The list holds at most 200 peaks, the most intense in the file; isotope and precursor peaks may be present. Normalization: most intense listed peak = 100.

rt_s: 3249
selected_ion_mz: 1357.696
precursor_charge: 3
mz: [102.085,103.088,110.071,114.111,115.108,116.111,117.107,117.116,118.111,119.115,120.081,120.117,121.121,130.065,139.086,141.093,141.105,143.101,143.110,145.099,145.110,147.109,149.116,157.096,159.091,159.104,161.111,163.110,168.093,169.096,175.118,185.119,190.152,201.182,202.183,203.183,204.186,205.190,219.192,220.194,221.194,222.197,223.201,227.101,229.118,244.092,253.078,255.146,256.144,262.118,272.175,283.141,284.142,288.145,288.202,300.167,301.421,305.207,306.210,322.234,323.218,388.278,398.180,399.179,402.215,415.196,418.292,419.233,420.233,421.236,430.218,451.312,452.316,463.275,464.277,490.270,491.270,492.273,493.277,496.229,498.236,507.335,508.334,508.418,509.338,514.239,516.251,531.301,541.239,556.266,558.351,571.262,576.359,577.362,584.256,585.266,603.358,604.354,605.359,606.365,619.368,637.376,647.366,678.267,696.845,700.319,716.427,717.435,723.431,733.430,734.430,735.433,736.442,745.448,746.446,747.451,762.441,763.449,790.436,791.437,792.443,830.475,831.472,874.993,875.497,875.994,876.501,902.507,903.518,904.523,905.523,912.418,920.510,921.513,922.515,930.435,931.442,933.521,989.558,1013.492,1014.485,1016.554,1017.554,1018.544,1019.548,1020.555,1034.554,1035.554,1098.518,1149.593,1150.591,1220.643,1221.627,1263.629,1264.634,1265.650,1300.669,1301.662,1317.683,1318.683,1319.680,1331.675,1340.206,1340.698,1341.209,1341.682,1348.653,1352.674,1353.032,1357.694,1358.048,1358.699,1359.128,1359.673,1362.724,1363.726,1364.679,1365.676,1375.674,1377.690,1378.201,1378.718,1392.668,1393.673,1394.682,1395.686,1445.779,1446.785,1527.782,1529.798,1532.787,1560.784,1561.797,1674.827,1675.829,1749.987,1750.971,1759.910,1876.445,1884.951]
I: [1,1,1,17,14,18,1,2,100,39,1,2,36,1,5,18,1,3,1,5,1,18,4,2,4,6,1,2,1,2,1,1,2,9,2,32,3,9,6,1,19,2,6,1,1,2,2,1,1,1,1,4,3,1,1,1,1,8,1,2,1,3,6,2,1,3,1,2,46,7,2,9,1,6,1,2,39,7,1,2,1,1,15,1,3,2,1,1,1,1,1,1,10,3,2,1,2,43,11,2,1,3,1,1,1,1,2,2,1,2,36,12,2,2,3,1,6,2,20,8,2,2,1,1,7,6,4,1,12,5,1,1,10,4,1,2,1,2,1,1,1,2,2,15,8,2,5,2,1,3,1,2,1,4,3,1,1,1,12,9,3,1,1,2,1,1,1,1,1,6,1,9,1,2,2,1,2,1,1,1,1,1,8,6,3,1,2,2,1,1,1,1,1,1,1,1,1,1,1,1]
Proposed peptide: [+304.2054]-DAIWIDMNEPANFGTNLDK[+304.2054]PWNWPEGK[+304.2054] - almost certain, 99%
Modified residues: an iTRAQ 8-plex tag on the N-terminus, an iTRAQ 8-plex tag on K19 and an iTRAQ 8-plex tag on K27
Formula: C165[13C]21H276N45[15N]3O52S
Explained intensity: 73%
Cleavages seen: 21 of 26
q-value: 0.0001
Protein match: Alpha glucosidase (C7M84_017722, A0A423SJF6)
Position in protein: 465-491
Ion assignments: 114.111 reporter, 115.108 reporter, 116.111 reporter, 117.107 reporter, 117.116 reporter, 118.111 reporter, 119.115 reporter, 120.117 reporter, 121.121 reporter, 159.091 Imm-W, 169.096 PA internal, 227.101 EP internal, 229.118 ID internal, 244.092 NE internal, 262.118 NF internal, 272.175 IW-CO internal, 283.141 PAN internal, 300.167 IW internal, 398.180 PWN internal, 399.179 PWN internal+i, 415.196 WID internal, 420.233 b1, 421.236 b1+i, 451.312 y1, 452.316 y1+i, 463.275 a2, 464.277 a2+i, 491.270 b2, 492.273 b2+i, 493.277 b2+2i, 508.334 y2, 509.338 y2+i, 576.359 a3, 577.362 a3+i, 584.256 PWNW internal, 604.354 b3, 605.359 b3+i, 606.365 b3+2i, 619.368 y3-H2O, 637.376 y3, 716.427 y4-H2O, 717.435 y4-H2O+i, 734.430 y4, 735.433 y4+i, 736.442 y4+2i, 762.441 a4, 763.449 a4+i, 790.436 b4, 791.437 b4+i, 792.443 b4+2i, 830.475 K[+304.2054]PWN internal, 831.472 K[+304.2054]PWN internal+i, 875.497 y9^2, 875.994 y9^2+i, 876.501 y9^2+2i, 902.507 y5-H2O, 903.518 b5, 904.523 b5+i, 905.523 b5+2i, 920.510 y5, 921.513 y5+i, 922.515 y5+2i, 989.558 y11^2, 1016.554 y6-H2O, 1017.554 y6-H2O+i, 1018.544 b6, 1019.548 b6+i, 1020.555 b6+2i, 1034.554 y6, 1035.554 y6+i, 1149.593 b7, 1150.591 b7+i, 1220.643 y7, 1263.629 b8, 1264.634 b8+i, 1300.669 y8-NH3, 1301.662 y8-NH3+i, 1317.683 y8, 1318.683 y8+i, 1319.680 y8+2i, 1331.675 y18-NH3^2, 1340.206 y18^2, 1340.698 y18^2+i, 1341.209 y18^2+2i, 1357.694 precursor^3, 1364.679 a9, 1365.676 a9+i, 1375.674 b9-NH3, 1377.690 b19^2, 1378.201 b19^2+i, 1392.668 b9, 1393.673 b9+i, 1394.682 b9+2i, 1395.686 b9+3i, 1560.784 b11, 1561.797 b11+i, 1674.827 b12, 1675.829 b12+i, 1749.987 y9

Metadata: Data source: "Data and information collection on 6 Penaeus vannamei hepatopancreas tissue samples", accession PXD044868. This sample is of Penaeus vannamei origin. The sample: material: hepatopancreas; treatment: white spot syndrome virus infection; time: 12 h post infection. The protein sample was treated with trypsin for digestion. The measurements were made on Q Exactive HF.